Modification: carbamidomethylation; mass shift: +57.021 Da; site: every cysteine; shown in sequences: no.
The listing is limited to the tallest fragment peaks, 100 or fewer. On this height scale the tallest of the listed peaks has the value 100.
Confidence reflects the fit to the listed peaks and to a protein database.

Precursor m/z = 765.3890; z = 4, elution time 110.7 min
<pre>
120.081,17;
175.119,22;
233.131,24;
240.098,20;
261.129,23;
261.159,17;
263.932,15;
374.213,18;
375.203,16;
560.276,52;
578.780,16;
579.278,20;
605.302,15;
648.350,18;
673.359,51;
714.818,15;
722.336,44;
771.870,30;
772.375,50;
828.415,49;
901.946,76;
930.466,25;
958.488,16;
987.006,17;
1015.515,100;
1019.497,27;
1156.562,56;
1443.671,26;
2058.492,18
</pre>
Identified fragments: y(1) (175.119), y(5) (648.350), y(9) (1019.497), y(10) (1156.562), y(10)²⁺ (578.780), y(13) (1443.671), y(13)²⁺ (722.336), y(14)²⁺ (771.870), y(15)²⁺ (828.415), y(16)²⁺ (901.946), y(17)²⁺ (958.488), y(18)²⁺ (987.006), y(19)²⁺ (1015.515), b(2) (261.129), b(3) (374.213), b(5) (560.276), b(6) (673.359), b(8) (930.466), a(2) (233.131), int IF (261.159), int GGIF (375.203), F immonium (120.081), y(10)²⁺ isotope (579.278), y(14)²⁺ isotope (772.375)
Assignment: M(ox)ILDAIEQVGGIFLVTADHGNAEDMVKR
Estimated probability: 0.99
Monoisotopic mass: 3057.5263 Da
Mass error: +0.2 ppm
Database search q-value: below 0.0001
Observed mass: 3057.527 Da

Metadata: Species sampled: Solanum lycopersicum. Sample details: strain: Micro-Tom; material: stamens from 10 mm floral buds. The sample was digested using trypsin. Analysis was carried out on Q Exactive.